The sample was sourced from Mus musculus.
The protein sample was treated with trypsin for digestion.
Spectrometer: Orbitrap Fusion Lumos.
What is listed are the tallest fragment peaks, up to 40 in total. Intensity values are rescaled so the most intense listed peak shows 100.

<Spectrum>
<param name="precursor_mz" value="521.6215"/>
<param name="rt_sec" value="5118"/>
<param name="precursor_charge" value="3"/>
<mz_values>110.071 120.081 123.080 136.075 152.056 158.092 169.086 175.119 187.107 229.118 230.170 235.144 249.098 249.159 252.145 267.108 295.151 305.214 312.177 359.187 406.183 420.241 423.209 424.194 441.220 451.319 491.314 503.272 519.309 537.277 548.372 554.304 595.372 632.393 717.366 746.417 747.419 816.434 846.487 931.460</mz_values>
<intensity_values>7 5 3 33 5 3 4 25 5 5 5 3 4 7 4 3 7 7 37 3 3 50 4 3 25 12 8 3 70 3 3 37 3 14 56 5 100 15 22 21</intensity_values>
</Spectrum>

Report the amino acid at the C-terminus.
It is arginine (R).

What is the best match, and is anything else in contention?
(+304.21)-DVLDVYIEHR 0.99

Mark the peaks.
imm(H)	110.071
imm(Y)	136.075
y1-NH3+	158.092
y1+	175.119
internal LD	229.118
internal EH-H2O	249.098
internal EH	267.108
y2-NH3+	295.151
whole tag	305.214
y2+	312.177
y5++	359.187
b1+	420.241
y3-H2O+	423.209
y3-NH3+	424.194
y3+	441.220
a2+	491.314
b2+	519.309
y4-NH3+	537.277
y4+	554.304
b3+	632.393
y5+	717.366
b4+	747.419
y6+	816.434
b5+	846.487
y7+	931.460

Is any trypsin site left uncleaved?
No missed sites.

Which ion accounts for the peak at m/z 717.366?
m/z 717.366 is labelled y5+, which refers to the last 5 residues (YIEHR), charge 1+.